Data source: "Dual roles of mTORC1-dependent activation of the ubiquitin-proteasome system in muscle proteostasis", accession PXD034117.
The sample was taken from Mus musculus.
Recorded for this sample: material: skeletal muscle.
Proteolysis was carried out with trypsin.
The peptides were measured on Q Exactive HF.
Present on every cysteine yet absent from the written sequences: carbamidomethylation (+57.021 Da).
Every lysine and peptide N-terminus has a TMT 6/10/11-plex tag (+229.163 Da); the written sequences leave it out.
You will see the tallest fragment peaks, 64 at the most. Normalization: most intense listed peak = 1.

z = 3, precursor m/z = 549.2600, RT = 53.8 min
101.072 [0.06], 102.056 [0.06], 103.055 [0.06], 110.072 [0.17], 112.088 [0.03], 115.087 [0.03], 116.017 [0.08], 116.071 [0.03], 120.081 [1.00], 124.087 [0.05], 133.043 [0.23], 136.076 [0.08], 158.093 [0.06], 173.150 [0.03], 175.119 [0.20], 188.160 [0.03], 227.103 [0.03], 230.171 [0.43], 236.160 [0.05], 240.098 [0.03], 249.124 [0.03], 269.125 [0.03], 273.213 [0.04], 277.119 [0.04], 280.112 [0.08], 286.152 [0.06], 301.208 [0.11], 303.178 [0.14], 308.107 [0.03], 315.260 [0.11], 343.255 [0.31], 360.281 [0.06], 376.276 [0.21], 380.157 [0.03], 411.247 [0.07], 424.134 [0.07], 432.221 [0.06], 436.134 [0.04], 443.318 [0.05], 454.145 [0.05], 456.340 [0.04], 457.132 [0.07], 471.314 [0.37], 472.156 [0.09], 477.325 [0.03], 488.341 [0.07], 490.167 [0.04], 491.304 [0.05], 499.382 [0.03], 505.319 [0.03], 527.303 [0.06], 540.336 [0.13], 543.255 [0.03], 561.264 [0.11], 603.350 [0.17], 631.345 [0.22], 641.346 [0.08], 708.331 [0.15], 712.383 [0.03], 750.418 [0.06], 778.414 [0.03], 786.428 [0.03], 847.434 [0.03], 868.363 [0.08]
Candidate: IQCFCFEEQR (very high)
PTMs: only the fixed ones | Monoisotopic mass: 1644.7591 Da | Error: -0.6 ppm | Protein's organism: Mus musculus | Observed mass: 1644.758 Da
Fragment matches: Imm-Q (101.072); Imm-E (102.056); Imm-R-NH3 (112.088); Imm-F (120.081); Imm-C(cam) (133.043); y1-NH3 (158.093); y1 (175.119); cleaved tag (230.171); internal FE-CO (249.124); internal FE (277.119); internal CF-CO (280.112); y2-NH3 (286.152); y2 (303.178); internal CF (308.107); a1 (315.260); b1 (343.255); y3 (432.221); a2 (443.318); b2 (471.314); p-H2O(3+) (543.255); y4 (561.264); a3 (603.350); b3 (631.345); y5 (708.331); a4 (750.418); b4 (778.414); y6 (868.363)